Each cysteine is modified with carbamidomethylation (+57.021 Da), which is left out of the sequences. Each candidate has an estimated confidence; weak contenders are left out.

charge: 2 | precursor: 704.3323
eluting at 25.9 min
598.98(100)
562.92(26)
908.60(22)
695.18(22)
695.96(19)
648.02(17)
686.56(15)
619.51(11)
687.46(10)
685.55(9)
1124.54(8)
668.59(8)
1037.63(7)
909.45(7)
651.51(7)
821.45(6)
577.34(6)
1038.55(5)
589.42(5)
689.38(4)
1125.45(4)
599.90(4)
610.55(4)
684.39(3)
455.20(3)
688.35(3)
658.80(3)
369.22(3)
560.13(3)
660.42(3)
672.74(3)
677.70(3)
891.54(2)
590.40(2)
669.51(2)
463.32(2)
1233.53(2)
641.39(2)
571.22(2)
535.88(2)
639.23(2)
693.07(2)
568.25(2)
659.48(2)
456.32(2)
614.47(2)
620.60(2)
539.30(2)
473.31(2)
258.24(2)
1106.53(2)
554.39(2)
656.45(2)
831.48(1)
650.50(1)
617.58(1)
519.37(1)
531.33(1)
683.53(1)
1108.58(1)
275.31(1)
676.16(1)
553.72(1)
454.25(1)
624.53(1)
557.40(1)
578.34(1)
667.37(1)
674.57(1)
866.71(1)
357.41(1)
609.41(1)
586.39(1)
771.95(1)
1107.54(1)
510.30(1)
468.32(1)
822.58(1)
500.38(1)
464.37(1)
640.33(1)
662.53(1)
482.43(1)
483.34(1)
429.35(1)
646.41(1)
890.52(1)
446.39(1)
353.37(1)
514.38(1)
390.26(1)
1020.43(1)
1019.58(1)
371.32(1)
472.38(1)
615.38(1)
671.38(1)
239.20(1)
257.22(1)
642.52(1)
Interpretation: LGLSESDENCKR (confidence 99%)
PTMs: only the fixed ones
Formula: C55H94N18O23S
Calculated monoisotopic mass: 1406.6460 Da
Mass error: +2.9 ppm
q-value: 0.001
From protein: Ubiquitin carboxyl-terminal hydrolase 24 (Usp24, B1AY13)
Position in protein: 160-171
Fragment matches: y9++ 562.92, y7 908.60, parent-H2O++ 695.18, y11++ 648.02, y10++ 619.51, y9 1124.54, y8 1037.63, y7 M+1 909.45, y6 821.45, y4 577.34, y8 M+1 1038.55, y5-NH3 689.38, y9 M+1 1125.45, b7-H2O 684.39, y7-NH3 891.54, y3 463.32, b11 1233.53, y4 M+1 578.34, y6 M+1 822.58

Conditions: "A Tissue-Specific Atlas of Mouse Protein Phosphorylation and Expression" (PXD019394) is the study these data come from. The analysed material came from Mus musculus. Sample conditions: run type: fraction series; material: brain; extract: whole proteome, in-gel tryptic digest; fraction: 2. Protein cleavage by trypsin. Instrument: LTQ Orbitrap (fragmentation by CID). Fragments were measured at unit resolution, so match them within 0.5 m/z.